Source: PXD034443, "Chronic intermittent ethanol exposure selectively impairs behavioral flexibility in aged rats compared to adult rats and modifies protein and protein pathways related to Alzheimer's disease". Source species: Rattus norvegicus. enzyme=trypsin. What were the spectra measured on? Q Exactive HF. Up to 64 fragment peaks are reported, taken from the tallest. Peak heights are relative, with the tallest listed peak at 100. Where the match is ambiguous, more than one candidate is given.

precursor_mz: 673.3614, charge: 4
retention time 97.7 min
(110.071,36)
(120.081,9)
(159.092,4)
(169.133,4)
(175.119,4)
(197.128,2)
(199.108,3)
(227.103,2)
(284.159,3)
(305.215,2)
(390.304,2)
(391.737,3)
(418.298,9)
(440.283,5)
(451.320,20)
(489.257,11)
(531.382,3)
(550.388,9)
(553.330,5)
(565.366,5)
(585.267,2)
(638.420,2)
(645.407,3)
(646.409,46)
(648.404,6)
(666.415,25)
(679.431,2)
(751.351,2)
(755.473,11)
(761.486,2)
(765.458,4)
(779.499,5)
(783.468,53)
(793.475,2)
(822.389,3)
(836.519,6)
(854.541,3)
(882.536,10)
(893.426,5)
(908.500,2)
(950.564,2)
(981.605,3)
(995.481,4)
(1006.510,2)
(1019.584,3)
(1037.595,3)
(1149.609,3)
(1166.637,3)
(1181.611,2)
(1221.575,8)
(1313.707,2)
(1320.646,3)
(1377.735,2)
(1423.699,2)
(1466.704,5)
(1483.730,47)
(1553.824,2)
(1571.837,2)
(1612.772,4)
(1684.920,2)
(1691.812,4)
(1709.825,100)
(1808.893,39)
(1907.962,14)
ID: (tmtpro)-IFTLGNSEFPVSWDNEVK(tmtpro)
Estimated confidence: almost certain
Lower-ranked matches: none in contention
Elemental formula: C112[13C]14H190N24[15N]4O36
Backbone bonds with an ion: 15 of 17
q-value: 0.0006
Neutral mass: 2689.416 Da
Fragment assignments:
y1 +K(tmtpro) 451.320
y2 +V 550.388
y3 +E 679.431
y4 +N 793.475
y5 +D 908.500
y7 +SW 1181.611
y9 +PV 1377.735
b1 +(tmtpro)-I 418.298
b2 +F 565.366
b3 +T 666.415
b4 +L 779.499
b5 +G 836.519
b6 +N 950.564
b7 +S 1037.595
b8 +E 1166.637
b9 +F 1313.707
b3-H2O 648.404
b4-H2O 761.486
b7-H2O 1019.584
b8-NH3 1149.609
a1 390.304
a3 638.420
int PVS 284.159
int PVSWD 585.267
Imm-F 120.081
Imm-W 159.092
tag ion 305.215